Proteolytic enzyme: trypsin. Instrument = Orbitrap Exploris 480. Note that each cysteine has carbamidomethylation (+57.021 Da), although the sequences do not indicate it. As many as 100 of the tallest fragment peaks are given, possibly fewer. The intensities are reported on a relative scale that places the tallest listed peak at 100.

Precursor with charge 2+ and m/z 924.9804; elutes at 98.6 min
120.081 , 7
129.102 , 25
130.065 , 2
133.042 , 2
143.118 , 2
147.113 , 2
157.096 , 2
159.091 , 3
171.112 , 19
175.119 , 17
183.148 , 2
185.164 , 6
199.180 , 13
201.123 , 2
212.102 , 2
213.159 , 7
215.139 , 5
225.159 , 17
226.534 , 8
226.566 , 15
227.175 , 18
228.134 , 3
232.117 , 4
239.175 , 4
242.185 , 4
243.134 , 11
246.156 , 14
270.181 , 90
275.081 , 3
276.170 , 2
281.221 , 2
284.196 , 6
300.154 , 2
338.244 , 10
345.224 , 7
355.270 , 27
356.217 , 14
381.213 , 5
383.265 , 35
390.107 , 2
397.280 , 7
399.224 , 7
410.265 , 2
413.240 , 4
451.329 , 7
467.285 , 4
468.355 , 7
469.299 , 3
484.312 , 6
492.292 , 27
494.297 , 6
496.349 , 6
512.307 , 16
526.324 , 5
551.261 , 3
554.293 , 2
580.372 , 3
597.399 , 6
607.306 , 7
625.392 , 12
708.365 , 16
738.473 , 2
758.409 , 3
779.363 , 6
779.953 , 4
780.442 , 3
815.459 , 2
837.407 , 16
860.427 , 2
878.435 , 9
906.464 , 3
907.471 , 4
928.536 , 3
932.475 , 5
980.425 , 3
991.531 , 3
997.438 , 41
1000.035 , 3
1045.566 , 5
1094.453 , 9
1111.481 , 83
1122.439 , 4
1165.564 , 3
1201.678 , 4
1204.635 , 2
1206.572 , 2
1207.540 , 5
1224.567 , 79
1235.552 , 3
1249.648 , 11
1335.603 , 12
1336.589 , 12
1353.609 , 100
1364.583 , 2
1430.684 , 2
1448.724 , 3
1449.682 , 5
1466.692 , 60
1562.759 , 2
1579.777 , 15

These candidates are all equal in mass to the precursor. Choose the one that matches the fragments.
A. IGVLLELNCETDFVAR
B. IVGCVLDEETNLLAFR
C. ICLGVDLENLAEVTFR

A, that is, IGVLLELNCETDFVAR. Compare the matched b and y ions: 18 for A, 4 for B and 1 for C.

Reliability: confident, 99%
Fragment assignments:
imm F	120.08
int(GV-CO)	129.10
imm C(cam)	133.04
a2	143.12
int(GV)	157.10
b2	171.11
y1	175.12
int(VL-CO)	185.16
int(LL-CO)	199.18
int(VL)	213.16
int(LE-CO)	215.14
int(LL)	227.18
int(LN)	228.13
a3	242.19
int(LE)	243.13
y2	246.16
b3	270.18
int(NC)	275.08
y3	345.22
a4	355.27
int(LLE)	356.22
b4	383.27
a5	468.36
int(LLEL)	469.30
y4	492.29
b5	496.35
a6	597.40
b6	625.39
y6	708.37
b7	738.47
y7	837.41
y8	997.44
y9-NH3	1094.45
y9	1111.48
y10-NH3	1207.54
y10	1224.57
y11-H2O	1335.60
y11-NH3	1336.59
y11	1353.61
y12	1466.69
y13-NH3	1562.76
y13	1579.78